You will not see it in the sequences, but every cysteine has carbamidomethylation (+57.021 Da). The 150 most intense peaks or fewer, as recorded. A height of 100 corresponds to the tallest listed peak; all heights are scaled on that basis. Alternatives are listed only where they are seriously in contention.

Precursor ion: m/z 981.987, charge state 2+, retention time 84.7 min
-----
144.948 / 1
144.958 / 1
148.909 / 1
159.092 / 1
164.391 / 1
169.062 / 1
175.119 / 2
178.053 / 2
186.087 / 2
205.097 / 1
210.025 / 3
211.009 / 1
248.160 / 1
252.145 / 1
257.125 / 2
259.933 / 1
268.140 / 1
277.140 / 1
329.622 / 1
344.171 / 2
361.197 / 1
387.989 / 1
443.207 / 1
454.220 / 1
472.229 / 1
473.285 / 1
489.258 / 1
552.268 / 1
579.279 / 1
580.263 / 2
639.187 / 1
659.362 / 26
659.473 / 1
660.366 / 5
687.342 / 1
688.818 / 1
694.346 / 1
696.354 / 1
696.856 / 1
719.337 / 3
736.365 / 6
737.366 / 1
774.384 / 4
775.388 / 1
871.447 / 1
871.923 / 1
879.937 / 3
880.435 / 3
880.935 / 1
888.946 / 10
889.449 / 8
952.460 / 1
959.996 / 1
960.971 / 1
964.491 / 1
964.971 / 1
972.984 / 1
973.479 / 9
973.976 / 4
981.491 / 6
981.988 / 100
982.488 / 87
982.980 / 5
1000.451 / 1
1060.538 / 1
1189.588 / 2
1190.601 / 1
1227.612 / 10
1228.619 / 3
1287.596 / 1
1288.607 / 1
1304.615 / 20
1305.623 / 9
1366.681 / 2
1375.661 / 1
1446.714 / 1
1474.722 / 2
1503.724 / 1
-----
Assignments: 981.988 (p++) | 982.488 (p++ M+1) | 659.362 (y5) | 1304.615 (b11) | 1227.612 (y10) | 1305.623 (b11 M+1) | 973.479 (p-NH3++) | 736.365 (b6) | 660.366 (y5 M+1) | 973.976 (p-NH3++ M+1) | 774.384 (y6) | 719.337 (b6-NH3) | 1228.619 (y10 M+1) | 879.937 (b15++) | 880.435 (b15++ M+1) | 1189.588 (b10) | 257.125 (b3) | 1474.722 (b13) | 186.087 (b2) | 344.171 (y2-NH3) | 1366.681 (y11-NH3) | 580.263 (b5) | 972.984 (p-H2O++) | 361.197 (y2) | 159.092 (imm W) | 472.229 (y3-NH3) | 880.935 (b15++ M+2) | 1375.661 (b12) | 1060.538 (b9) | 1190.601 (b10 M+1) | 1000.451 (y8-NH3) | 443.207 (b4) | 1287.596 (b11-NH3) | 489.258 (y3) | 169.062 (b2-NH3) | 737.366 (b6 M+1) | 1288.607 (b11-NH3 M+1) | 775.388 (y6 M+1) | 552.268 (a5) | 205.097 (y1)
Top hit: GQAWHRPINEDAVQRW
Posterior probability: 99%
Formula: C87H127N29O24 | Bonds covered: 12 of 15 | Source protein: Uncharacterized protein (LtaPh_2206691, A0A640KGV0) | Taxon: Leishmania tarentolae | Precursor neutral mass: 1961.959 Da

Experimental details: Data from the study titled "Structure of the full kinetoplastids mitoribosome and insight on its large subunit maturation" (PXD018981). Organisms in this study: Leishmania tarentolae and Trypanosoma cruzi cruzi. Peptides were generated by digestion with trypsin. The measurements used Q Exactive as the mass spectrometer and HCD for fragmentation.